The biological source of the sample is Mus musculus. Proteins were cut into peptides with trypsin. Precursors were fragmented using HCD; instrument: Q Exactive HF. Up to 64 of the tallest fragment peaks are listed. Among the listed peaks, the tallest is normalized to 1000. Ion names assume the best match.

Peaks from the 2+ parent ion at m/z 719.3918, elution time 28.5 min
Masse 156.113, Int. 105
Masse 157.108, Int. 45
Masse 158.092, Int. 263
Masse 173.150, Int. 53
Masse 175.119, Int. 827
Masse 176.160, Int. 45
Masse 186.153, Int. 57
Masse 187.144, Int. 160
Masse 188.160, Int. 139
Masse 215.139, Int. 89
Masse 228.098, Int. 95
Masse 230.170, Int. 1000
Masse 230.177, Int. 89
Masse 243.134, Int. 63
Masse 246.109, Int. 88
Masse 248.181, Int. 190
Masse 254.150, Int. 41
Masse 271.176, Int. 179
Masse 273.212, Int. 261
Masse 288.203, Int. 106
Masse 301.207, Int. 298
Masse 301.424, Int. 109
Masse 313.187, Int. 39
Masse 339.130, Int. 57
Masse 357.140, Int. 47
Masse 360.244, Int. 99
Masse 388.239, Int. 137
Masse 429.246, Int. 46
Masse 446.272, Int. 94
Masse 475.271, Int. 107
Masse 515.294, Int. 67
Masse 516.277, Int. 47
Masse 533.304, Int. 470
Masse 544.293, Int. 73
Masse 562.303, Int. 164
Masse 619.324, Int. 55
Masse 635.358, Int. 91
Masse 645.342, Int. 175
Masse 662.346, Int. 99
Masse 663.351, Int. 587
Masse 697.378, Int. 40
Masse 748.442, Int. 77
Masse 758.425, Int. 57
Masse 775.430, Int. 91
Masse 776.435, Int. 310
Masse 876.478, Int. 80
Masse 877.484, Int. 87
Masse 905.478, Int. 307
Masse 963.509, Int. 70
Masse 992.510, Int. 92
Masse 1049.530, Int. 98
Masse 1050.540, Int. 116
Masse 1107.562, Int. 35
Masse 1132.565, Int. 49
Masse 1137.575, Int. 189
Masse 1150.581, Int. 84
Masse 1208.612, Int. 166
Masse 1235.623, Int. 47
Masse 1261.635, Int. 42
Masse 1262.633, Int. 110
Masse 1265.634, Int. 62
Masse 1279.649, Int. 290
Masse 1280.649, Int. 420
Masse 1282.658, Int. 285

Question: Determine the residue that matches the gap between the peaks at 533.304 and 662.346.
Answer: Measured gap 129.042 versus residue mass 129.043: a match to glutamate (E).

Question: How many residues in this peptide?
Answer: Number of residues: 12.

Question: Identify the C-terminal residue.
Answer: That is arginine (R).

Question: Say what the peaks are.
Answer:
mz,ion
175.119,y1 +R
288.203,y2 +L
446.272,y4 +GT
533.304,y5 +S
662.346,y6 +E
775.430,y7 +L
876.478,y8 +T
963.509,y9 +S
1050.540,y10 +S
1137.575,y11 +S
301.207,b1 +[TMT6plex]-A
388.239,b2 +S
475.271,b3 +S
562.303,b4 +S
663.351,b5 +T
776.435,b6 +L
905.478,b7 +E
992.510,b8 +S
1049.530,b9 +G
1150.581,b10 +T
157.108,y1-H2O
158.092,y1-NH3
271.176,y2-NH3
429.246,y4-NH3
515.294,y5-H2O
516.277,y5-NH3
544.293,b4-H2O
645.342,b5-H2O
758.425,b6-H2O
1132.565,b10-H2O
273.212,a1
360.244,a2
635.358,a5
748.442,a6
877.484,a7
187.144,internal TL-CO
215.139,internal TL
228.098,internal SGT-H2O
243.134,internal LE
246.109,internal SGT
230.170,cleaved tag

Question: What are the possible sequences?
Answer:
1. [TMT6plex]-ASSSTLESGTLR | 0.99

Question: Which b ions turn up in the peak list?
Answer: b1, b2, b3, b4, b5, b6, b7, b8, b9 and b10.

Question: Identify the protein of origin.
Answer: Tubby protein (Tub, P50586), residues 352 to 363.

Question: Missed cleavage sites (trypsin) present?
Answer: Missed sites: 0.